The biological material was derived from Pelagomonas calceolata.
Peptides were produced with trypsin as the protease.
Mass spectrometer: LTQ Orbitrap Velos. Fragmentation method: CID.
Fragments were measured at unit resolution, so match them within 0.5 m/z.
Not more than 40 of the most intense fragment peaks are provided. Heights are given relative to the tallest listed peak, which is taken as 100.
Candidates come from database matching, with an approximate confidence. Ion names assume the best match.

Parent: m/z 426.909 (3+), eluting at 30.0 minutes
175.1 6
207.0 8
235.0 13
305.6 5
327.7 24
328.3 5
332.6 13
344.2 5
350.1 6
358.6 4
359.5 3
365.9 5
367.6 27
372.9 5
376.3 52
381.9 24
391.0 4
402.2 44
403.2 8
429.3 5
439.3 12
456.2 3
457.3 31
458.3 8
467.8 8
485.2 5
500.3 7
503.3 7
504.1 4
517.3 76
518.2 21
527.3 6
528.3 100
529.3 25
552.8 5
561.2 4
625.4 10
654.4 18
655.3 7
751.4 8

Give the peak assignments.
175.1: y1, 327.7: y6++, 344.2: b2, 376.3: y7++, 381.9: b6++, 402.2: y4, 403.2: y4 13C, 429.3: a3, 439.3: b7++ or b3-H2O, 457.3: b3, 458.3: b3 13C, 467.8: b8++, 517.3: y5 or b9++, 528.3: b4, 529.3: b4 13C, 552.8: b10++, 625.4: b5, 654.4: y6, 655.3: y6 13C, 751.4: y7

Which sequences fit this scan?
- (tmt)-GGIAPHDGVAR (99%)